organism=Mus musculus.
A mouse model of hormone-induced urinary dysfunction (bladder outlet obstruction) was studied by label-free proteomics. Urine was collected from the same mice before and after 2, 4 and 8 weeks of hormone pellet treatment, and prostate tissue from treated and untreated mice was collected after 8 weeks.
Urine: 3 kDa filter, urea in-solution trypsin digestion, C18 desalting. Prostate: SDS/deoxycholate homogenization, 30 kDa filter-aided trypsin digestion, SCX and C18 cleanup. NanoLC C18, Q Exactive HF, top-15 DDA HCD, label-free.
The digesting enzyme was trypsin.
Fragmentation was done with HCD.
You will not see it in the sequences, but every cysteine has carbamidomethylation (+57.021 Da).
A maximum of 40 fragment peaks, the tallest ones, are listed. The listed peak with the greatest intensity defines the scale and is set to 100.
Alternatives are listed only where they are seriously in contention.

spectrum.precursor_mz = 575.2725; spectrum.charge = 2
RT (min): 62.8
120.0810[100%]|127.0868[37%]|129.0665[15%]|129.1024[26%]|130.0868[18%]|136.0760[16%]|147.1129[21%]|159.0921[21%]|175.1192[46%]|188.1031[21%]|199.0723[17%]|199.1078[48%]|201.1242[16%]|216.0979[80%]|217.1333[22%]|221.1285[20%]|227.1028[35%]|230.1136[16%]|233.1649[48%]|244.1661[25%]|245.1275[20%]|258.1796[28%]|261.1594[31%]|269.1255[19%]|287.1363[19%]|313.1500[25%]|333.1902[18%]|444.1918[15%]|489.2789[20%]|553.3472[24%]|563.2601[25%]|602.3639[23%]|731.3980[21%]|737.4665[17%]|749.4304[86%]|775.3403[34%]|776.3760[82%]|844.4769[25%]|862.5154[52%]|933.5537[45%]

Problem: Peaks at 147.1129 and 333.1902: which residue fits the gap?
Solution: The gap comes to 186.0773. The residue that fits is tryptophan (W), residue mass 186.0793.

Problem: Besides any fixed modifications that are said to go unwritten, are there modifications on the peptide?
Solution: No, none to report.

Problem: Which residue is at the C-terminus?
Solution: Lysine [K].

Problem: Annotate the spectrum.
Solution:
- immonium F, 120.08
- y6, 776.38
- y1-18, 129.10
- int(PSQ), 313.15
- a2, 217.13
- immonium W, 159.09
- y1, 147.11
- b2, 245.13
- y2, 333.19
- y1-17, 130.09
- int(PSQM), 444.19

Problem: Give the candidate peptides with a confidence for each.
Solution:
#1 FPEPSQMWK | firm, 99%

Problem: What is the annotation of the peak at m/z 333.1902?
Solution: For m/z 333.1902, the assignment is y2: the last 2 residues (WK), charge 1+.

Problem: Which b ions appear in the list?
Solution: b2.